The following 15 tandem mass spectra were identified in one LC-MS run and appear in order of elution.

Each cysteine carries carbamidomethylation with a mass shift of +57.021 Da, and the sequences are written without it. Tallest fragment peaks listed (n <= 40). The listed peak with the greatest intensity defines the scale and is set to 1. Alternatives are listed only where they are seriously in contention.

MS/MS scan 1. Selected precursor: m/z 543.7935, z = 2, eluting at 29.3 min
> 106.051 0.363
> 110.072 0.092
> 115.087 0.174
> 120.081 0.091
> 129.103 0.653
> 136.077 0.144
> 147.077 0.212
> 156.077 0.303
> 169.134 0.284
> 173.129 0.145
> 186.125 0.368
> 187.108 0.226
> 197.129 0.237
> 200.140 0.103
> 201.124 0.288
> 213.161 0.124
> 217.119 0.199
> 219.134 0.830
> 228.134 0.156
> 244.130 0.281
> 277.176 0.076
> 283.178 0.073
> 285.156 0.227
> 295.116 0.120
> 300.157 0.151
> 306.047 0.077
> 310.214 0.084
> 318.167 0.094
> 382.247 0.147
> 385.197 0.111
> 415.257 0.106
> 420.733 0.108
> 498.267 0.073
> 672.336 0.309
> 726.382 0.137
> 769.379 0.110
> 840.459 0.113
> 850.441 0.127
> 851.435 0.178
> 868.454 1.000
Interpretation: GKVGNSEPVLS
Posterior probability: 99%
Competing matches: none
Fragment matches:
m/z 106.051: y1
m/z 169.134: internal-PV-CO
m/z 186.125: b2
m/z 197.129: internal-PV
m/z 201.124: y2-H2O
m/z 213.161: internal-VL
m/z 219.134: y2
m/z 310.214: internal-PVL
m/z 385.197: b8++
m/z 415.257: y4
m/z 672.336: b7
m/z 769.379: b8
m/z 840.459: a9
m/z 850.441: b9-H2O
m/z 851.435: b9-NH3
m/z 868.454: b9

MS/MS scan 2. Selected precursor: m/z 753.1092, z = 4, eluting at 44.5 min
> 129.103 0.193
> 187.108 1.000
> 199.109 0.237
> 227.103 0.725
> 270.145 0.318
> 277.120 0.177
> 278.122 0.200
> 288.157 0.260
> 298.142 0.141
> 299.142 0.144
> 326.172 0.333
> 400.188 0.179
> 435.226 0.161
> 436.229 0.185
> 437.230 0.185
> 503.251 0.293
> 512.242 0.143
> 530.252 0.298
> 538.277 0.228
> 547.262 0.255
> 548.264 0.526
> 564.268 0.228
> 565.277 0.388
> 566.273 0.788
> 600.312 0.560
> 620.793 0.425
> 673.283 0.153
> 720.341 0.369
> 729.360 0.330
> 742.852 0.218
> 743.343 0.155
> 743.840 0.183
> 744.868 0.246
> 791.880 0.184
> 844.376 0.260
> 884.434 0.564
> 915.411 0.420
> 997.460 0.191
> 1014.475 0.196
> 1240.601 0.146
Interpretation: GTSKEPAEEAKEPEVGQPEVADEPAEQR at M+2
Posterior probability: 90%
Competing matches: none
Fragment matches:
m/z 326.172: internal-PEV
m/z 503.251: b5
m/z 547.262: b16+++
m/z 600.312: y5
m/z 620.793: y11++
m/z 729.360: y6
m/z 791.880: b15++
m/z 844.376: y7
m/z 884.434: b17++
m/z 915.411: y8
m/z 997.460: b19++
m/z 1014.475: y9
m/z 1240.601: y11

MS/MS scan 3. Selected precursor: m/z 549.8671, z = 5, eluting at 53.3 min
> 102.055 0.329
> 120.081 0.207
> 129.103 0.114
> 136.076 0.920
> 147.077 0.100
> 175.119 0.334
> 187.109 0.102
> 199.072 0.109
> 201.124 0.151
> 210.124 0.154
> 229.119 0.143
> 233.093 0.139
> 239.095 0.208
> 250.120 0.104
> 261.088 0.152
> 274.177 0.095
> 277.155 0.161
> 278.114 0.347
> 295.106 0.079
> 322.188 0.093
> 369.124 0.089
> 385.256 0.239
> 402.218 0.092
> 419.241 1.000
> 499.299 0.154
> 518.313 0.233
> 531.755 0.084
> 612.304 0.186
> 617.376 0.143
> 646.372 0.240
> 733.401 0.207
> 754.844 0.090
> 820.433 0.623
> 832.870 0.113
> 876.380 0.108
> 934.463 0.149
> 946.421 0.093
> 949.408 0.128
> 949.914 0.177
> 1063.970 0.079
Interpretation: IDPEEKHNDRTDVDASSSEVVPFR at M+3
Posterior probability: 90%
Competing matches: none
Fragment matches:
m/z 102.055: Imm-E
m/z 120.081: Imm-F
m/z 175.119: y1
m/z 201.124: a2
m/z 210.124: y3++
m/z 229.119: b2
m/z 322.188: y2
m/z 402.218: y3-NH3
m/z 419.241: y3
m/z 518.313: y4
m/z 617.376: y5
m/z 832.870: b14++
m/z 946.421: b8-NH3

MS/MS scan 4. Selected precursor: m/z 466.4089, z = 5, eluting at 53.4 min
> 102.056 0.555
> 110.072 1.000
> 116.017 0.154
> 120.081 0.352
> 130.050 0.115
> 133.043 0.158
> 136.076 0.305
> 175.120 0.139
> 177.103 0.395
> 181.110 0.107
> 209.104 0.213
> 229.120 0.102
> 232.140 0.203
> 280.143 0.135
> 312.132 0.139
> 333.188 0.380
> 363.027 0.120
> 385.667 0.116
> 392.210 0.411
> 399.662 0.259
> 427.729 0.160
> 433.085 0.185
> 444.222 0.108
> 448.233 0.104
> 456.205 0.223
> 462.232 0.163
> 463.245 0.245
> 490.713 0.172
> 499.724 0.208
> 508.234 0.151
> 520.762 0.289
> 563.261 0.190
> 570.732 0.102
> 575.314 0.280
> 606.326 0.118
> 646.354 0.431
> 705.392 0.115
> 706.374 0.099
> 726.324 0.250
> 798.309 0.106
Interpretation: SSHFSDHLSCEDAAHAIETGR at M+1
Posterior probability: 99%
Competing matches: none
Fragment matches:
m/z 102.056: Imm-E
m/z 110.072: Imm-H
m/z 120.081: Imm-F
m/z 133.043: Imm-C(cam)
m/z 175.120: y1
m/z 181.110: internal-AH-CO
m/z 209.104: internal-AH
m/z 232.140: y2
m/z 280.143: internal-AAH
m/z 312.132: b3
m/z 333.188: y3
m/z 392.210: y7++
m/z 399.662: b7++
m/z 427.729: y8++
m/z 444.222: y4-H2O
m/z 456.205: b8++
m/z 462.232: y4
m/z 463.245: y9++
m/z 490.713: b9-H2O++
m/z 499.724: b9++
m/z 520.762: y10++
m/z 570.732: b10-H2O++
m/z 575.314: y5
m/z 646.354: y6
m/z 798.309: b7

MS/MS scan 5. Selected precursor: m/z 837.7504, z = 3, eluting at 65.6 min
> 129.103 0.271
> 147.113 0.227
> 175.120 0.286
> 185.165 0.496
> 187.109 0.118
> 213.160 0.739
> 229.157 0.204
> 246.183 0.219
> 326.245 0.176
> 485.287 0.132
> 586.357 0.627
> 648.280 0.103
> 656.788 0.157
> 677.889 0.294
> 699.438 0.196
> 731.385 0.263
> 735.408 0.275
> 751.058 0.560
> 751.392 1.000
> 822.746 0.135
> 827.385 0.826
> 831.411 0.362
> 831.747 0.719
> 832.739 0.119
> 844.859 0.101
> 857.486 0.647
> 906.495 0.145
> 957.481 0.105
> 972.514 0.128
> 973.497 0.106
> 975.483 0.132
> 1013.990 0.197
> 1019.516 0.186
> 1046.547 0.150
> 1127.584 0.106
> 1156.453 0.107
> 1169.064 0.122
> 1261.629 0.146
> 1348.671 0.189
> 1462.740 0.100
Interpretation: GSDGRGGHTSEDRLLDSLTAPGGVR at M+1
Posterior probability: 90%
Competing matches: none
Fragment matches:
m/z 175.120: y1
m/z 485.287: y5
m/z 648.280: b13-NH3++
m/z 656.788: b13++
m/z 677.889: y13++
m/z 735.408: y14++
m/z 751.058: y22+++
m/z 751.392: y22+++ isotope
m/z 827.385: b16++
m/z 831.411: precursor-H2O+++
m/z 831.747: precursor-NH3+++
m/z 857.486: y9
m/z 972.514: y10
m/z 1019.516: y20++
m/z 1156.453: b12

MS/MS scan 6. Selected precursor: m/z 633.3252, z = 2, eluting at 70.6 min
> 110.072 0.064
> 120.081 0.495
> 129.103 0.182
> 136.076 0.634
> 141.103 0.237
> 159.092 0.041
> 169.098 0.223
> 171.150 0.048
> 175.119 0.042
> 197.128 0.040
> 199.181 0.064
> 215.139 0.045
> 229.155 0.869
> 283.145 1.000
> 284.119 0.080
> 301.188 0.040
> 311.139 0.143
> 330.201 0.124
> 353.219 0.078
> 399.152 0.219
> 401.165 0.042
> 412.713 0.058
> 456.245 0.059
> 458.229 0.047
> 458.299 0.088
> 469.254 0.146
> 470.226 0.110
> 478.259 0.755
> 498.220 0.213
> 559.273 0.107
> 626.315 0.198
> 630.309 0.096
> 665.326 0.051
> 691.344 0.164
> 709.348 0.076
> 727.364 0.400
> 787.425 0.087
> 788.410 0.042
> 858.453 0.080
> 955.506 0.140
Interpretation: FYPADDVKTPL
Posterior probability: 99%
Competing matches: none
Fragment matches:
m/z 120.081: Imm-F
m/z 136.076: Imm-Y
m/z 141.103: internal-PA-CO
m/z 169.098: internal-PA
m/z 229.155: y2
m/z 283.145: a2
m/z 311.139: b2
m/z 330.201: y3
m/z 399.152: internal-PADD
m/z 401.165: internal-ADDV
m/z 458.229: internal-DDVK
m/z 458.299: y4
m/z 469.254: y9-H2O++
m/z 478.259: y9++
m/z 498.220: internal-PADDV
m/z 559.273: b10-NH3++
m/z 626.315: internal-PADDVK
m/z 787.425: y7
m/z 858.453: y8
m/z 955.506: y9

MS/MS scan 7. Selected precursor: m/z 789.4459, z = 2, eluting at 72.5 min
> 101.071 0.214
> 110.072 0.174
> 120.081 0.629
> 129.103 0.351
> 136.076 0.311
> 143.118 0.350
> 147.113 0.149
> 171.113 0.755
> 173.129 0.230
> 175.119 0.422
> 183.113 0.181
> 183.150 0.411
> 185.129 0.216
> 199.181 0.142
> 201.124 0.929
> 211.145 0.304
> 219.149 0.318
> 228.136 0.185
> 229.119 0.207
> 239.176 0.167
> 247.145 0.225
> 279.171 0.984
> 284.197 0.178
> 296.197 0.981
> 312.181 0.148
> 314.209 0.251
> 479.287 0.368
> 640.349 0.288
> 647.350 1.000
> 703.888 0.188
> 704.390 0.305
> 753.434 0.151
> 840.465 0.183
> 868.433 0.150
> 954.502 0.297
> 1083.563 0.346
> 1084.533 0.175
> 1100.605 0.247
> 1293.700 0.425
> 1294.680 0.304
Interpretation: AVLPIENSLGGTIHR at M+1
Posterior probability: 99%
Competing matches: none
Fragment matches:
m/z 110.072: Imm-H
m/z 143.118: a2
m/z 171.113: b2
m/z 175.119: y1
m/z 228.136: internal-LGG
m/z 284.197: b3
m/z 312.181: y2
m/z 640.349: y6
m/z 647.350: y12++
m/z 703.888: y13++
m/z 704.390: y13++ isotope
m/z 753.434: y7
m/z 840.465: y8
m/z 954.502: y9
m/z 1083.563: y10
m/z 1293.700: y12

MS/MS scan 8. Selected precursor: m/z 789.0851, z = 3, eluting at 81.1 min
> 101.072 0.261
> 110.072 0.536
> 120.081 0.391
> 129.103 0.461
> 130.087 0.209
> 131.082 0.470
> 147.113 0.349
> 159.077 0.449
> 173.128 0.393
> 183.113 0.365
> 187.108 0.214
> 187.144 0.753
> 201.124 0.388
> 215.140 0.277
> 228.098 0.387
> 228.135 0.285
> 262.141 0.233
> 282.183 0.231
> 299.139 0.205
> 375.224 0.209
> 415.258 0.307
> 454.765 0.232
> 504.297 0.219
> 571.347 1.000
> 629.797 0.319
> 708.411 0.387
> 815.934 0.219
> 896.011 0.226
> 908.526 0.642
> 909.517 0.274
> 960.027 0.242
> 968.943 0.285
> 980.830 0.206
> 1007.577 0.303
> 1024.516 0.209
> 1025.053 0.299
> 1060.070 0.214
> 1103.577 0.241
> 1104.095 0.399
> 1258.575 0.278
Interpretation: ASSAEEVLREADVVSLHPVLDK at M+1
Posterior probability: 99%
Competing matches: none
Fragment matches:
m/z 110.072: Imm-H
m/z 129.103: y1-H2O
m/z 130.087: y1-NH3
m/z 131.082: a2
m/z 147.113: y1
m/z 159.077: b2
m/z 173.128: internal-SL-CO
m/z 183.113: internal-SL-H2O
m/z 187.108: internal-VS
m/z 201.124: internal-SL
m/z 228.098: b3-H2O
m/z 262.141: y2
m/z 299.139: b4-H2O
m/z 375.224: y3
m/z 454.765: y8++
m/z 504.297: y9++
m/z 571.347: y5
m/z 629.797: b12++
m/z 708.411: y6
m/z 908.526: y8
m/z 960.027: y17++
m/z 1007.577: y9
m/z 1060.070: y19++
m/z 1103.577: y20++
m/z 1258.575: b12

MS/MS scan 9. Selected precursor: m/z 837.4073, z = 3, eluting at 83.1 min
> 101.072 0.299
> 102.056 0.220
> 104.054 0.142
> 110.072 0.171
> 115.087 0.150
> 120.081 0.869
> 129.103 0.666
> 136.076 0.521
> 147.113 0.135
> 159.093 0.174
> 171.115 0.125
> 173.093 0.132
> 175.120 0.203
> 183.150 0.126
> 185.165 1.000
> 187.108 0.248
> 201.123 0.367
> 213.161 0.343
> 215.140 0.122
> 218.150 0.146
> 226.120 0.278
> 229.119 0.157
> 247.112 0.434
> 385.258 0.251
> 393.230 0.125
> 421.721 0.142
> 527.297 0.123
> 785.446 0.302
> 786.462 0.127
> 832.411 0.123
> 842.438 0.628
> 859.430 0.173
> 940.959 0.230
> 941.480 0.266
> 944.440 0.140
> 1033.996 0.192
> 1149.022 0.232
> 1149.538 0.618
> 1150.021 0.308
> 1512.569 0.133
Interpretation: VIDDWYDLFRDNGDPVKGGEAK at M+1
Posterior probability: 90%
Competing matches: none
Fragment matches:
m/z 102.056: Imm-E
m/z 120.081: Imm-F
m/z 129.103: y1-H2O
m/z 136.076: Imm-Y
m/z 147.113: y1
m/z 159.093: Imm-W
m/z 185.165: a2
m/z 201.123: y2-NH3
m/z 213.161: b2
m/z 218.150: y2
m/z 229.119: internal-ID
m/z 393.230: y8++
m/z 785.446: y8
m/z 859.430: y16++
m/z 940.959: y17++
m/z 1033.996: y18++
m/z 1149.022: y20++
m/z 1149.538: b9-H2O

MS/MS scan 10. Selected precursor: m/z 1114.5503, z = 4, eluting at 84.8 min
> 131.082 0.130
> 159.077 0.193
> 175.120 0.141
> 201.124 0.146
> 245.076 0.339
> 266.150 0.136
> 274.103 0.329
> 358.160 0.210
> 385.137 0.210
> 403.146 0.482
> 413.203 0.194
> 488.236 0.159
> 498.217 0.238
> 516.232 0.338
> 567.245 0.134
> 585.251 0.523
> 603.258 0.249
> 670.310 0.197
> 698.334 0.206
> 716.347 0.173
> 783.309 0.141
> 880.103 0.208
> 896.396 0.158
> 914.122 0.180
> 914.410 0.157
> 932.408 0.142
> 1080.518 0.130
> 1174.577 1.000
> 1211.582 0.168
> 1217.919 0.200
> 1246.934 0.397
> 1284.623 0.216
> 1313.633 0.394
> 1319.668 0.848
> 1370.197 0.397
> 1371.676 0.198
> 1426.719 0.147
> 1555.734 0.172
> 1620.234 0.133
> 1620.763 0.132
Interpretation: SADELSLSEPSVEEQLTPEQEAELLRLDNESAFKENLHR at M+2
Posterior probability: 90%
Competing matches: none
Fragment matches:
m/z 131.082: a2
m/z 159.077: b2
m/z 175.120: y1
m/z 201.124: internal-LS
m/z 245.076: internal-DE
m/z 266.150: y6+++
m/z 274.103: b3
m/z 358.160: internal-DEL
m/z 385.137: b4-H2O
m/z 403.146: b4
m/z 413.203: internal-EPSV
m/z 488.236: a5
m/z 498.217: b5-H2O
m/z 516.232: b5
m/z 585.251: b6-H2O
m/z 603.258: b6
m/z 698.334: b7-H2O
m/z 716.347: b7
m/z 880.103: y22+++
m/z 914.410: b9-H2O
m/z 932.408: b9
m/z 1174.577: y30+++
m/z 1319.668: y22++
m/z 1370.197: y23++
m/z 1426.719: y24++
m/z 1555.734: y13-NH3

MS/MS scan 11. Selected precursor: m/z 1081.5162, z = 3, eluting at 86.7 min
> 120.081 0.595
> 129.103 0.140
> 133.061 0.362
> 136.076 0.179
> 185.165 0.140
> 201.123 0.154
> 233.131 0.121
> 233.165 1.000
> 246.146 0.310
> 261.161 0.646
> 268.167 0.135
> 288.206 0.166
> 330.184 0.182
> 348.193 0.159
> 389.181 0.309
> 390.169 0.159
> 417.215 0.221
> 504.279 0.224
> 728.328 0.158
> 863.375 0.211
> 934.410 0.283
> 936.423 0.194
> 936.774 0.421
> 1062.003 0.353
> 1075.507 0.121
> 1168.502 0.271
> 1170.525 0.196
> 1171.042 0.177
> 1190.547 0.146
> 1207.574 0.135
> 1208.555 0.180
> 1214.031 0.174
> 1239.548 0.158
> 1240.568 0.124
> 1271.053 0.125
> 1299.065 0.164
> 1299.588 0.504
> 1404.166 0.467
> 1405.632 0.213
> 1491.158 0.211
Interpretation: IFSSPLGNSSEPERVSSDIASFAEDDSELR at M+1
Posterior probability: 90%
Competing matches: none
Fragment matches:
m/z 120.081: Imm-F
m/z 233.165: a2
m/z 261.161: b2
m/z 268.167: internal-PLG
m/z 288.206: y2
m/z 330.184: b3-H2O
m/z 348.193: b3
m/z 417.215: b4-H2O
m/z 504.279: y4
m/z 863.375: y7
m/z 934.410: y8
m/z 1062.003: y19++
m/z 1075.507: precursor-NH3+++
m/z 1168.502: y10
m/z 1239.548: y11
m/z 1299.065: y24++
m/z 1404.166: y26++

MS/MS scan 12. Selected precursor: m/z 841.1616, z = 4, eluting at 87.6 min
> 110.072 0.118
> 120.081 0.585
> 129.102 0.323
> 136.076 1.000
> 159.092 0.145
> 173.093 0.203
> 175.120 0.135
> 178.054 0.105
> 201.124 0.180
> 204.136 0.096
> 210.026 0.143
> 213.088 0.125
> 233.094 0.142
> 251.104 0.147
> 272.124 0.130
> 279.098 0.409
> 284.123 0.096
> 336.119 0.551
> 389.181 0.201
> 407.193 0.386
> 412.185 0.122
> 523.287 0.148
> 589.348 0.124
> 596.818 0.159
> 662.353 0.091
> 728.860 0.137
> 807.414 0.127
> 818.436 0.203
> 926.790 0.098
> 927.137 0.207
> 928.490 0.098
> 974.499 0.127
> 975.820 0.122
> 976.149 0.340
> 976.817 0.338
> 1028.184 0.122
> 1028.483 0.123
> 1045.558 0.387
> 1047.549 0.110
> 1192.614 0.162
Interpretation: YDGVFGEAQEAARAPVYDDLFGGLGVNESKGK at M+2
Posterior probability: 90%
Competing matches: none
Fragment matches:
m/z 120.081: Imm-F
m/z 129.102: y1-H2O
m/z 136.076: Imm-Y
m/z 204.136: y2
m/z 251.104: a2
m/z 272.124: internal-DGV
m/z 279.098: b2
m/z 336.119: b3
m/z 523.287: y11++
m/z 596.818: y12++
m/z 662.353: y6
m/z 818.436: y8
m/z 926.790: y27+++
m/z 974.499: y19-H2O++
m/z 975.820: y28+++
m/z 976.149: y28+++ isotope
m/z 1045.558: y11
m/z 1192.614: y12

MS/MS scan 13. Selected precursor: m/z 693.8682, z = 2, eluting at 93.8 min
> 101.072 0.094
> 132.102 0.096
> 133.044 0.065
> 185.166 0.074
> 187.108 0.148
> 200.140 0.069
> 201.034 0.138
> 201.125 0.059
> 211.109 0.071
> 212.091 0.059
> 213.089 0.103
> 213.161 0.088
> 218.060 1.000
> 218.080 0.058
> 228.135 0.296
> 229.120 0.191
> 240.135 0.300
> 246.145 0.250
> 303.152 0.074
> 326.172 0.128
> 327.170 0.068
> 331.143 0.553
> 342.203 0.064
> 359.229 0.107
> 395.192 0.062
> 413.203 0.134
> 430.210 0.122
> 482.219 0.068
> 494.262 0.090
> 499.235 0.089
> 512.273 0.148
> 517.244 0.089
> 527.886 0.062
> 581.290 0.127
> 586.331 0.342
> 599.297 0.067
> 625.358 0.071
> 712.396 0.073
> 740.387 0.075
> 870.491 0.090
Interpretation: GCIVSPDLSVLNL
Posterior probability: 99%
Competing matches: none
Fragment matches:
m/z 132.102: y1
m/z 133.044: Imm-C(cam)
m/z 185.166: internal-IV-CO
m/z 187.108: internal-VS
m/z 201.125: internal-LS
m/z 213.089: internal-PD
m/z 213.161: internal-IV
m/z 218.060: b2
m/z 228.135: y2-H2O
m/z 229.120: y2-NH3
m/z 246.145: y2
m/z 303.152: a3
m/z 326.172: internal-PDL
m/z 331.143: b3
m/z 342.203: y3-NH3
m/z 359.229: y3
m/z 413.203: internal-SPDL
m/z 430.210: b4
m/z 499.235: b5-H2O
m/z 512.273: internal-PDLSV
m/z 517.244: b5
m/z 625.358: internal-PDLSVL
m/z 870.491: y8

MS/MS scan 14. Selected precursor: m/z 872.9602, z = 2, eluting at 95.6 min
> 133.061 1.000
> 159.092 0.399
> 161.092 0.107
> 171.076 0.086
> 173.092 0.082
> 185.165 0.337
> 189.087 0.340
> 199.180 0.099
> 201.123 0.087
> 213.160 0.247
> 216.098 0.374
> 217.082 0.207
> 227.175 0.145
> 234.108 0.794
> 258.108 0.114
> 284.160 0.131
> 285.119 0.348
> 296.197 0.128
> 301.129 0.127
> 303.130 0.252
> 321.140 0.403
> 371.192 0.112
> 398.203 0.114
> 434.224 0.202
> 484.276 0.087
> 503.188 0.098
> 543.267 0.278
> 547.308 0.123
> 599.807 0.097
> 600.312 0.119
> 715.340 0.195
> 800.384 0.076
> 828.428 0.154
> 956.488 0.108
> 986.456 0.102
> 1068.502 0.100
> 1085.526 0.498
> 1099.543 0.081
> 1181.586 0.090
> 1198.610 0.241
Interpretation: IVWNSDIQEIILSTN
Posterior probability: 99%
Competing matches: none
Fragment matches:
m/z 133.061: y1
m/z 159.092: Imm-W
m/z 161.092: internal-ST-CO
m/z 171.076: internal-ST-H2O
m/z 185.165: a2
m/z 189.087: internal-ST
m/z 199.180: internal-II-CO
m/z 201.123: internal-LS
m/z 213.160: b2
m/z 216.098: y2-H2O
m/z 217.082: y2-NH3
m/z 227.175: internal-II
m/z 234.108: y2
m/z 258.108: internal-QE
m/z 301.129: internal-WN
m/z 303.130: y3-H2O
m/z 321.140: y3
m/z 371.192: internal-IQE
m/z 434.224: y4
m/z 484.276: internal-IQEI
m/z 503.188: internal-WNSD
m/z 547.308: y5
m/z 600.312: b5
m/z 715.340: b6
m/z 828.428: b7
m/z 956.488: b8
m/z 1068.502: b9-NH3
m/z 1085.526: b9
m/z 1181.586: b10-NH3
m/z 1198.610: b10

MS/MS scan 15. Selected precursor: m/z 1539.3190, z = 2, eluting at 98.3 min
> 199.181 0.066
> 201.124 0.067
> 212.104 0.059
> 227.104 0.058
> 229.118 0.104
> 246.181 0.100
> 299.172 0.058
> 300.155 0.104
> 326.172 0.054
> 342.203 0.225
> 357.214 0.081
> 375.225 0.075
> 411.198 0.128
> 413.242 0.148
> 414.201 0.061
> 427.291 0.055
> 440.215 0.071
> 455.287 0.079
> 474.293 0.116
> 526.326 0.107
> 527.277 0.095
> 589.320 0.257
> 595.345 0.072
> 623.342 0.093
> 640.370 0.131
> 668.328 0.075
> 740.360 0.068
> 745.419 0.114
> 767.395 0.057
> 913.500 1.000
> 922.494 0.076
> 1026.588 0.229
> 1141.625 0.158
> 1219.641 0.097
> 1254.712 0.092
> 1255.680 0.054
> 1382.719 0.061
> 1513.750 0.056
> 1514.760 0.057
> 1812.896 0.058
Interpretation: LIDLANPNAQTIDALMQLDLPAGVDVEVK at M+1
Posterior probability: 95%
Competing matches: none
Fragment matches:
m/z 199.181: a2
m/z 201.124: internal-ID-CO
m/z 212.104: internal-NP
m/z 229.118: internal-ID
m/z 246.181: y2
m/z 299.172: internal-LAN
m/z 300.155: internal-DLA
m/z 326.172: internal-DLP
m/z 342.203: b3
m/z 357.214: y3-H2O
m/z 375.225: y3
m/z 411.198: internal-PNAQ
m/z 413.242: internal-IDLA
m/z 414.201: internal-DLAN
m/z 427.291: a4
m/z 440.215: internal-PAGVD
m/z 455.287: b4
m/z 474.293: y4
m/z 526.326: b5
m/z 589.320: y5
m/z 623.342: b6-NH3
m/z 640.370: b6
m/z 745.419: y7
m/z 913.500: y9
m/z 922.494: b9
m/z 1026.588: y10
m/z 1141.625: y11
m/z 1254.712: y12

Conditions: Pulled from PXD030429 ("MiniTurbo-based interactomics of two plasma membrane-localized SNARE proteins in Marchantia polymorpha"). The material is from Marchantia polymorpha. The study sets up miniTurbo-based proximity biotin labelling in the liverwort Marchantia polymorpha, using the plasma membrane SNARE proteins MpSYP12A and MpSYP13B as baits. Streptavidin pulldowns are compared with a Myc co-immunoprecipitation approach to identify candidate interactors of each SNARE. Peptides were generated by digestion with trypsin. Instrument = Q Exactive; fragmentation = HCD.